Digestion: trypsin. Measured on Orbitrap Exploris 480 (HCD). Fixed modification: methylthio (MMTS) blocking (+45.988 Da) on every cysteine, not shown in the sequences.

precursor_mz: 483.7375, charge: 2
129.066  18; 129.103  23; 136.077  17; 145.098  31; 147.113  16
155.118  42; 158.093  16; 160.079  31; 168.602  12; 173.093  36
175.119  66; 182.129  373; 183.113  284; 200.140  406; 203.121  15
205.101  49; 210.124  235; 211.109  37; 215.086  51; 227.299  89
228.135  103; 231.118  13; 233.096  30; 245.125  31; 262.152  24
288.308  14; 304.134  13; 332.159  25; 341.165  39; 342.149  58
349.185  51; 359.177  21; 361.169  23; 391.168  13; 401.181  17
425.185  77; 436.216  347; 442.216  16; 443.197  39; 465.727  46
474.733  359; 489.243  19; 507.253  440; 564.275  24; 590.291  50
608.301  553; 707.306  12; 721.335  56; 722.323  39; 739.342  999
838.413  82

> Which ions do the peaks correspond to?
y1 +R: 175.12
y2 +S: 262.15
y3 +S: 349.19
y4 +S: 436.22
y5 +A: 507.25
y6 +T: 608.30
y7 +M: 739.34
y8 +V: 838.41
b2 +QV: 228.14
b3 +M: 359.18
y1-NH3: 158.09
y2-NH3: 245.13
y3-NH3: 332.16
y5-H2O: 489.24
y6-H2O: 590.29
y7-H2O: 721.34
y7-H2O++: 361.17
b2-H2O: 210.12
b2-NH3: 211.11
b3-H2O: 341.17
b3-NH3: 342.15
b4-H2O: 442.22
b4-NH3: 443.20
a2: 200.14
precursor-H2O++: 474.73
internal-TA-CO: 145.10
internal-TA: 173.09
internal-VM-CO: 203.12
internal-MT-CO: 205.10
internal-MT-H2O: 215.09
internal-VM: 231.12
internal-MT: 233.10
internal-MTA: 304.13
internal-MTAS: 391.17

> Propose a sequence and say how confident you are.
1. QVMTASSSR | 99%